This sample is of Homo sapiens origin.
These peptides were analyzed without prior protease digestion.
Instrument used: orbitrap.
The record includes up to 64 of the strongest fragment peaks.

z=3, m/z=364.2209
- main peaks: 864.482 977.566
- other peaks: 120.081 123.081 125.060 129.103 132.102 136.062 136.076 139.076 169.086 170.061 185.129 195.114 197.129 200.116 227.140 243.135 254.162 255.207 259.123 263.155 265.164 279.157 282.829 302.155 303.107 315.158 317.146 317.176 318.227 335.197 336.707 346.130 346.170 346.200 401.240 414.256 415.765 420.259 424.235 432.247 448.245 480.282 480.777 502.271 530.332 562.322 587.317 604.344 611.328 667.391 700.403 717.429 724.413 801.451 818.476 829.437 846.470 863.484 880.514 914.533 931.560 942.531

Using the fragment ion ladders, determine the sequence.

The neutral mass of the precursor (m/z 364.2209, 3+) is 1089.641 Da.

Stepping through the y ions from the C-terminus, beginning from water plus a proton (19.018):
y1 132.102: +113.084 = L/I
y? 530.332: +398.230 = residues left unassigned
y? 667.391: +137.059 = H
y? 724.413: +57.022 = G
y? 880.514: +156.101 = R
y? 977.566: +97.052 = P
Remaining mass between the last y ion and MH+: 113.08 = L/I

These steps get as far as LPRGH(398.230 Da)L, leaving the gaps open. Any L could be I.

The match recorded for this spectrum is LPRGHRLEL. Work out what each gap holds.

398.230 Da is RLE, whose residues add up to 398.228.
Total: 1089.641 Da calculated, 1089.641 Da from the precursor.

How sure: 99%
Ions assigned: 977.57 is y8, 724.41 is y6, 480.78 is y8-NH3++, 700.40 is b6-NH3, 604.34 is int. PRGHR, 480.28 is b8++, 132.10 is y1, 717.43 is b6, 880.51 is y7, 942.53 is b8-NH3, 863.48 is y7-NH3, 243.14 is y2-H2O, 432.25 is y7-NH3++, 530.33 is y4, 415.77 is b7++, 448.25 is int. PRGH, 667.39 is y5